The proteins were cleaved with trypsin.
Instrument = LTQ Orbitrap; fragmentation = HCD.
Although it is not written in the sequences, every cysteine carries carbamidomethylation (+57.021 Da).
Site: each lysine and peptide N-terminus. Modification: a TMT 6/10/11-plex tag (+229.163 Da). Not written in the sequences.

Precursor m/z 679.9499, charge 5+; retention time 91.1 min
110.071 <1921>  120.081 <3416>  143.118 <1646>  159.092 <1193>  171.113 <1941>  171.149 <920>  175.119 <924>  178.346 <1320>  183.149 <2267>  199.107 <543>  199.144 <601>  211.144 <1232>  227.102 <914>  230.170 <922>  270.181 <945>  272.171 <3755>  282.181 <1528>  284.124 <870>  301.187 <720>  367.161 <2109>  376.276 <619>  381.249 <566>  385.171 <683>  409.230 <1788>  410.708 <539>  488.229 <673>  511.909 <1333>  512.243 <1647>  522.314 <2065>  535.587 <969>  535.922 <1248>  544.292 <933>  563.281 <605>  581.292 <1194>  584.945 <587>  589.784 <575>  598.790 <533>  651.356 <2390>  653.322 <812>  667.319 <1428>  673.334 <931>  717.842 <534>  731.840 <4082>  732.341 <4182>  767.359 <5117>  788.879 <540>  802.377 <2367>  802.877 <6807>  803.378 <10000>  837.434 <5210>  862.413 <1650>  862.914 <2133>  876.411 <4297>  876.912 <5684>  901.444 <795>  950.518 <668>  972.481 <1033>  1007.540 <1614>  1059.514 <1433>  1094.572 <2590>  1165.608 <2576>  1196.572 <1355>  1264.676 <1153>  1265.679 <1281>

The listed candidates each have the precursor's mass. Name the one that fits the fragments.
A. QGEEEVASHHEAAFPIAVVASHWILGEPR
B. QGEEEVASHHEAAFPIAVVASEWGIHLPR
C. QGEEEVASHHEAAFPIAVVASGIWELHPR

Candidate C, QGEEEVASHHEAAFPIAVVASGIWELHPR.

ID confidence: very high
Explained peaks: 175.119 is y1+, 272.171 is y2+, 409.230 is y3+, 522.314 is y4+, 651.356 is y5+, 837.434 is y6+, 950.518 is y7+, 1007.540 is y8+, 1094.572 is y9+, 1165.608 is y10+, 1264.676 is y11+, 544.292 is b3+, 673.334 is b4+, 802.377 is b5+, 901.444 is b6+, 972.481 is b7+, 1059.514 is b8+, 1196.572 is b9+, 598.790 is b9++, 667.319 is b10++, 731.840 is b11++, 488.229 is b11+++, 767.359 is b12++, 511.909 is b12+++, 802.877 is b13++, 535.587 is b13+++, 876.411 is b14++, 410.708 is y6-NH3++, 589.784 is b9-H2O++, 143.118 is internal VA-CO, 171.113 is internal VA, 171.149 is internal VV-CO, 183.149 is internal PI-CO, 199.144 is internal VV, 211.144 is internal PI, 270.181 is internal AVV, 282.181 is internal PIA, 381.249 is internal PIAV, 110.071 is H immonium, 120.081 is F immonium, 159.092 is W immonium, 230.170 is whole tag, 512.243 is b12+++ isotope, 535.922 is b13+++ isotope, 732.341 is b11++ isotope, 803.378 is b13++ isotope, 876.912 is b14++ isotope, 1265.679 is y11+ isotope